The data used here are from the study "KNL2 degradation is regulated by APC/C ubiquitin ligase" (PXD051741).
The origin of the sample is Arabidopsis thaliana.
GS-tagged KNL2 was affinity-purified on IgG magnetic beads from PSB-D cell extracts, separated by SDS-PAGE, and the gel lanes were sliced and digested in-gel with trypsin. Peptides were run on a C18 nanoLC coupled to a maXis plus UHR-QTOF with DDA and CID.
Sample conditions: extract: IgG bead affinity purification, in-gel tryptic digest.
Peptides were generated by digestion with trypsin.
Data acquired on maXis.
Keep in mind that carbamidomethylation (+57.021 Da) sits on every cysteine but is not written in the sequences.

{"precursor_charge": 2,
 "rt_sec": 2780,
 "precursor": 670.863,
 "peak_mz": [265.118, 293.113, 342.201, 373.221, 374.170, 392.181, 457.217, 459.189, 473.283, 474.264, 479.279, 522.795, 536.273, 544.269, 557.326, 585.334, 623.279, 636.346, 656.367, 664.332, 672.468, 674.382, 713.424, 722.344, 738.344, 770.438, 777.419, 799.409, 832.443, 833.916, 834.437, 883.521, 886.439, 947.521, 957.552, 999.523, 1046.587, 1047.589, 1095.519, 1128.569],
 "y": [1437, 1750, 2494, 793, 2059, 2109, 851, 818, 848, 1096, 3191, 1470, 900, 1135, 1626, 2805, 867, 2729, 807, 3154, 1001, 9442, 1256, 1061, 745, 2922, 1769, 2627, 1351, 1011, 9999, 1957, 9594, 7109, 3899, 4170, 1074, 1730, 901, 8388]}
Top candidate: LVEISYYNIAR [99%]
Molecular formula: C62H97N15O18
Calculated monoisotopic mass: 1339.7136 Da
Stretches of unproven order: L1-V2, N8-R11
Explained peaks: 342.201 b3 | 473.283 y4 | 636.346 y5 | 799.409 y6 | 886.439 y7 | 999.523 y8 | 1128.569 y9
Likely also present: EYVLGLQM[Oxidation]ELK (2+), giving 293.113 b2 | 392.181 b3 | 536.273 y4 | 664.332 y5 | 777.419 y6 | 834.437 y7 | 947.521 y8 | 1046.587 y9